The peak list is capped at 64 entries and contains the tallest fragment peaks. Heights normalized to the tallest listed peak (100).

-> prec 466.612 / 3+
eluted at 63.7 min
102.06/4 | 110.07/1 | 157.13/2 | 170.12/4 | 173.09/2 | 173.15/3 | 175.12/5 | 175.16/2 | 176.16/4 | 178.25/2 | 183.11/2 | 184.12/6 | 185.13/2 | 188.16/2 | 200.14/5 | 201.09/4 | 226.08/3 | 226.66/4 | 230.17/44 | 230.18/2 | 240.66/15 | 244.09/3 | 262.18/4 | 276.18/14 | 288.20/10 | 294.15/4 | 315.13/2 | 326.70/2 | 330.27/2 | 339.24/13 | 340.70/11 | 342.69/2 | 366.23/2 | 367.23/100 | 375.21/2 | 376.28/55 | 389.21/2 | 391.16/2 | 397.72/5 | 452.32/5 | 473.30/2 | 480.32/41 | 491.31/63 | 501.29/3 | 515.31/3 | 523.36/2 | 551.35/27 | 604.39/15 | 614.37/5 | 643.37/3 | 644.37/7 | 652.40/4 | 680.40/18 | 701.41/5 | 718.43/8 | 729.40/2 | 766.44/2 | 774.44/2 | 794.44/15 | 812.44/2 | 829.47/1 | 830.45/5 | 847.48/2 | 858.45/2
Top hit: [+229.1629]-HLAENLDK[+229.1629]
Probability: 99%
PTMs: a TMT 6/10/11-plex tag on the N-terminus and a TMT 6/10/11-plex tag on K8
Elemental formula: C56[13C]8H106N14[15N]2O18
Protein: Tryptophan--tRNA ligase (Dhaf_3426, B8FPL2)
Protein's organism: Desulfitobacterium hafniense
Residues whose order the peaks leave open: none
Fragment annotation:
102.06: imm(E)
110.07: imm(H)
157.13: int LA-CO
173.09: int AE-CO
184.12: b1²⁺
185.13: int LA
201.09: int AE
226.08: int EN-H2O
230.17: cleaved tag
240.66: b2²⁺
244.09: int EN
276.18: b3²⁺
315.13: int AEN
339.24: a1
340.70: b4²⁺
367.23: b1
376.28: y1
389.21: b5-NH3²⁺
397.72: b5²⁺
452.32: a2
473.30: y2-H2O
480.32: b2
491.31: y2
523.36: a3
551.35: b3
604.39: y3
652.40: a4
680.40: b4
701.41: y4-NH3
718.43: y4
766.44: a5
794.44: b5
829.47: y5-H2O
830.45: y5-NH3
847.48: y5

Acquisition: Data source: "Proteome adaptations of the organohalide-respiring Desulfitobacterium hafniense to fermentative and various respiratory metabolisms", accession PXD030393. Derived from Desulfitobacterium hafniense DCB-2. Sample conditions: strain: DCB-2; material: cells; extract: OFF-Gel peptide fraction; fraction: 04. enzyme=trypsin. Tandem mass spectra were obtained on Orbitrap Fusion Lumos by means of HCD fragmentation.